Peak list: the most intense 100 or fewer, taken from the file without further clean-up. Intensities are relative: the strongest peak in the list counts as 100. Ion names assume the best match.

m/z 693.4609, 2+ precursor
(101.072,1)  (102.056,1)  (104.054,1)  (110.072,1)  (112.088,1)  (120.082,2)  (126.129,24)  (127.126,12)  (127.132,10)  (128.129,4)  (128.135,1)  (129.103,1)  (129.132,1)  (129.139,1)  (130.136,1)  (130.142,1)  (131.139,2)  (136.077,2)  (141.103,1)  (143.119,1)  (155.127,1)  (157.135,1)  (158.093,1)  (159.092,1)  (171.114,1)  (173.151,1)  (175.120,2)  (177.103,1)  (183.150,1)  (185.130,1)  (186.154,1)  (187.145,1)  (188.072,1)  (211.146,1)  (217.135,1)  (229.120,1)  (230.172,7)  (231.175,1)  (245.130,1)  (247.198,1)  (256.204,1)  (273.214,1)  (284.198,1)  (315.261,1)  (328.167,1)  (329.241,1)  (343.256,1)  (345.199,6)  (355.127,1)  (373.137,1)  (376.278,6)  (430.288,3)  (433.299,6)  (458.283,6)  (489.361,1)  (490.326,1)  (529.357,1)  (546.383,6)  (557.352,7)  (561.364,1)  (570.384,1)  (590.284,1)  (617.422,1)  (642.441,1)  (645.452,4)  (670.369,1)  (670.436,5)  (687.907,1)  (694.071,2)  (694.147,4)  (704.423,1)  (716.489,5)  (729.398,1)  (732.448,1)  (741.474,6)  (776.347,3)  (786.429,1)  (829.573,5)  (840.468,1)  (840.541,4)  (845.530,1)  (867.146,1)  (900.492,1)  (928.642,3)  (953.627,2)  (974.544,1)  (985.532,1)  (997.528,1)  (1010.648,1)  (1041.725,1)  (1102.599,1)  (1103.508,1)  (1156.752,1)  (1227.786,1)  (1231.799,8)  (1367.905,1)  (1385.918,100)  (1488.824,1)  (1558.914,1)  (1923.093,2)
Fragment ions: 376.278 -> y1 +K[TMT6plex] | 433.299 -> y2 +G | 546.383 -> y3 +I | 645.452 -> y4 +V | 716.489 -> y5 +A | 829.573 -> y6 +L | 928.642 -> y7 +V | 1041.725 -> y8 +I | 345.199 -> b1 +[TMT6plex]-D | 458.283 -> b2 +I | 557.352 -> b3 +V | 670.436 -> b4 +L | 741.474 -> b5 +A | 840.541 -> b6 +V | 953.627 -> b7 +I | 1010.648 -> b8 +G | 430.288 -> a2 | 529.357 -> a3 | 642.441 -> a4 | 1385.918 -> parent | 284.198 -> int VLA | 230.172 -> tag ion | 126.129 -> reporter ion | 127.126 -> reporter ion | 127.132 -> reporter ion | 128.129 -> reporter ion | 128.135 -> reporter ion | 129.132 -> reporter ion | 129.139 -> reporter ion | 130.136 -> reporter ion | 130.142 -> reporter ion | 131.139 -> reporter ion | 231.175 -> tag ion 13C
Sequence: [TMT6plex]-DIVLAVIGK[TMT6plex]
Chance of being right: 0.99
Precursor error: +0.9 ppm; Cleavages seen: 8 of 8; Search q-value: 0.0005; Organism: Cupriavidus necator; Neutral mass: 1384.907 Da; Residues the ladder does not order: none

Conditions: The sample is from Cupriavidus necator H16. Sample conditions: strain: H16; material: cells. Proteins were digested with trypsin. Note that the instrument was Q Exactive. Where isotope peaks gave a fragment's charge, it was converted to its singly charged m/z.